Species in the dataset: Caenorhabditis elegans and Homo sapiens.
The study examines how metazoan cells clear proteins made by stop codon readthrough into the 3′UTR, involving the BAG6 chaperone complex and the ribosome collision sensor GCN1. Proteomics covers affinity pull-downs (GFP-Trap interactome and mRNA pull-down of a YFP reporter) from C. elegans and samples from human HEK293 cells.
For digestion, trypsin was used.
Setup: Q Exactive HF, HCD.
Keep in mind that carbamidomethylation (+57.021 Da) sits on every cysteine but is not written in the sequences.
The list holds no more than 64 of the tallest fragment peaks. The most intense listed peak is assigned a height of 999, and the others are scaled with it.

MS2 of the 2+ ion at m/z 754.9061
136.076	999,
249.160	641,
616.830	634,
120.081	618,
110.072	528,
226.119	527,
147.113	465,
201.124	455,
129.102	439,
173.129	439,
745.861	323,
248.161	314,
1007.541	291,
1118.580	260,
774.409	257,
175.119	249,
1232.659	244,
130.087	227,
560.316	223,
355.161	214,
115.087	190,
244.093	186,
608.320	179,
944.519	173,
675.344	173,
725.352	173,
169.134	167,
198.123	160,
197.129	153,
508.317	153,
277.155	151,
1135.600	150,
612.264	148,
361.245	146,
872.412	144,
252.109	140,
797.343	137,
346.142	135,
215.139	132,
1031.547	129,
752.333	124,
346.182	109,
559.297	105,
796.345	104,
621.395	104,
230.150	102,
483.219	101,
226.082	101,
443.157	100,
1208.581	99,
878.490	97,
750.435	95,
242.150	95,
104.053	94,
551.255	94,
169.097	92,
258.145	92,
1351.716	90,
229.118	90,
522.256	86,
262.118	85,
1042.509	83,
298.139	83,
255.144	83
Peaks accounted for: {"147.113": "y1", "248.161": "y2", "361.245": "y3", "508.317": "y4", "621.395": "y5", "750.435": "y6", "1007.541": "y8", "1135.600": "y9", "1232.659": "y10", "616.830": "y10^2+", "277.155": "b2", "129.102": "y1-H2O", "130.087": "y1-NH3", "230.150": "y2-H2O", "1118.580": "y9-NH3", "559.297": "y9-H2O^2+", "608.320": "y10-NH3^2+", "249.160": "a2", "197.129": "int. LT-H2O", "198.123": "int. PQ-CO", "215.139": "int. LT", "226.119": "int. PQ", "355.161": "int. PQE", "483.219": "int. PQEQ", "612.264": "int. PQEQE", "120.081": "Imm-F", "136.076": "Imm-Y"}
Peptide: IYPQEQELFLTK
Assignment confidence: 0.99
Formula: C71H109N15O21; Calculated monoisotopic mass: 1507.7922 Da; Precursor error: +3.6 ppm; Explained intensity: 56%; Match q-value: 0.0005; From protein: Chromo domain-containing protein (cec-6, Q22430); Residues: 388-399; Taxon: Caenorhabditis elegans; Precursor neutral mass: 1507.798 Da; Residues the ladder does not order: I1-Y2, E5-Q6